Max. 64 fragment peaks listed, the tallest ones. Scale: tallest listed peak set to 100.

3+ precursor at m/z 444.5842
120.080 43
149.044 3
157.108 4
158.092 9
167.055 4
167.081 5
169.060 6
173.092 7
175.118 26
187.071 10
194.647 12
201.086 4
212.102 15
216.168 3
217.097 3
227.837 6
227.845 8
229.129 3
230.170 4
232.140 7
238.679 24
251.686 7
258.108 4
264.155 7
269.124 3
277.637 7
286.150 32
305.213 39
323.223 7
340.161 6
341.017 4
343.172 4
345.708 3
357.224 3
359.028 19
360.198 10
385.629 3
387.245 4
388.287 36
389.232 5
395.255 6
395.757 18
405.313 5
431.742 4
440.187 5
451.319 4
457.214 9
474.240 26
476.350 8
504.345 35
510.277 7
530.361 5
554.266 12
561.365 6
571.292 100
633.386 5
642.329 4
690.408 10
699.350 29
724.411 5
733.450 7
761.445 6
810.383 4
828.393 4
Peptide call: K[TMTpro]AEGAPNQGR
Conf.: probable, 95%
Elemental formula: C49[13C]7H95N17[15N]2O18 | Backbone bonds with an ion: 8 of 9 | Protein match: Ribosome-binding protein 1 (RRBP1, Q9P2E9) | Neutral mass: 1330.731 Da | Order not shown by the fragments: K1-A2
Peak assignments:
| m/z | ion |
|---|---|
| 157.108 | y1-H2O |
| 158.092 | y1-NH3 |
| 169.060 | int. EG-H2O |
| 173.092 | int. AE-CO |
| 175.118 | y1 |
| 187.071 | int. EG |
| 201.086 | int. AE |
| 212.102 | int. PN |
| 232.140 | y2 |
| 258.108 | int. AEG |
| 277.637 | y5-NH3 2+ |
| 286.150 | y5 2+ |
| 305.213 | whole tag |
| 340.161 | int. PNQ |
| 343.172 | y3-NH3 |
| 345.708 | b4 2+ |
| 360.198 | y3 |
| 405.313 | a1 |
| 457.214 | y4-NH3 |
| 474.240 | y4 |
| 476.350 | a2 |
| 504.345 | b2 |
| 554.266 | y5-NH3 |
| 571.292 | y5 |
| 633.386 | b3 |
| 642.329 | y6 |
| 690.408 | b4 |
| 699.350 | y7 |
| 733.450 | a5 |
| 761.445 | b5 |
| 810.383 | y8-H2O |
| 828.393 | y8 |

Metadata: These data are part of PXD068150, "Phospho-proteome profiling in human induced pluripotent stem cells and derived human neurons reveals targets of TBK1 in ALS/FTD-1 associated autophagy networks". Organism: Homo sapiens. The study identifies TBK1 phosphorylation targets linked to ALS/FTD by comparing isogenic induced pluripotent stem cell lines with different TBK1 genotypes, both as proliferating stem cells and as induced excitatory neurons. Samples were multiplexed with TMTpro 18-plex labels and analysed by phosphoproteomics normalised to protein abundance. Recorded for this sample: method: TMTpro 18-plex, Orbitrap HCD MS2. Enzyme: trypsin. Fragmentation was carried out by HCD.